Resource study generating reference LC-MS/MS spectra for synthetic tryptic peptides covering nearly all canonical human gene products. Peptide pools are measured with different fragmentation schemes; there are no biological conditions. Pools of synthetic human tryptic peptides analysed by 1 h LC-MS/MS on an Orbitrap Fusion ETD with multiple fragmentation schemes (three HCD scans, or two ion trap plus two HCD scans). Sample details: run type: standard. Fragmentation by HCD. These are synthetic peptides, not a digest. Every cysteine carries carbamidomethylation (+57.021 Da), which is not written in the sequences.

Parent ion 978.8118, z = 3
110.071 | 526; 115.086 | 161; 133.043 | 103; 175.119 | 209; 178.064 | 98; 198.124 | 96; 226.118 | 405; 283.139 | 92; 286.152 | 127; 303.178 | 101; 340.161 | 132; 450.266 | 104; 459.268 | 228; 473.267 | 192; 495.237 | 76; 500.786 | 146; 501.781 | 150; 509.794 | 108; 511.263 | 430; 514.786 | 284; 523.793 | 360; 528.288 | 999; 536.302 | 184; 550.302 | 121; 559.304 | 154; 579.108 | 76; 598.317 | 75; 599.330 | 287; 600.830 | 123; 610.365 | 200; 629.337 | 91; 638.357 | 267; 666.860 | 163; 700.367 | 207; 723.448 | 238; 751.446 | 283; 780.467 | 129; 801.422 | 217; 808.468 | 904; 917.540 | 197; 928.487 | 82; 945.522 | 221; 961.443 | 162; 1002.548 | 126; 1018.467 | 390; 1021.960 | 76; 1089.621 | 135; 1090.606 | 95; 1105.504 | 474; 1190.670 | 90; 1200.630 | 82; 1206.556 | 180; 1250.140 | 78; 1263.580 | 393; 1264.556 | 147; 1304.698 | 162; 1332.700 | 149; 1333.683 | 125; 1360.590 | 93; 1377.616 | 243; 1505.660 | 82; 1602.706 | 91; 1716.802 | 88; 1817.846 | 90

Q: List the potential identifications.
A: EVRGPVLGHTATGGPQNGTSGCTTAPQQR
Match confidence: very strong

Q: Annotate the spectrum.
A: 175.119 -> y1 +R | 303.178 -> y2 +Q | 528.288 -> y4 +PQ | 599.330 -> y5 +A | 700.367 -> y6 +T | 801.422 -> y7 +T | 961.443 -> y8 +C | 1018.467 -> y9 +G | 1105.504 -> y10 +S | 1206.556 -> y11 +T | 1263.580 -> y12 +G | 1377.616 -> y13 +N | 1505.660 -> y14 +Q | 1602.706 -> y15 +P | 1716.802 -> y17 +GG | 1817.846 -> y18 +T | 638.357 -> b6 | 751.446 -> b7 +L | 808.468 -> b8 +G | 945.522 -> b9 +H | 473.267 -> b9++ | 523.793 -> b10++ +T | 559.304 -> b11++ +A | 1332.700 -> b14 +TGG | 666.860 -> b14++ | 286.152 -> y2-NH3 | 511.263 -> y4-NH3 | 1360.590 -> y13-NH3 | 928.487 -> b9-NH3 | 514.786 -> b10-H2O++ | 550.302 -> b11-H2O++ | 1200.630 -> b12-H2O | 600.830 -> b12-H2O++ | 629.337 -> b13-H2O++ | 610.365 -> a6 | 723.448 -> a7 | 780.467 -> a8 | 1304.698 -> a14 | 198.124 -> internal PQ-CO | 226.118 -> internal PQ | 283.139 -> internal GPQ | 340.161 -> internal PQN | 110.071 -> imm(H) | 133.043 -> imm(C(cam))

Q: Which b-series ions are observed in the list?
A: b6, b7, b8, b9, b10, b11 and b14.

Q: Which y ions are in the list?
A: y1, y2, y4, y5, y6, y7, y8, y9, y10, y11, y12, y13, y14, y15, y17 and y18.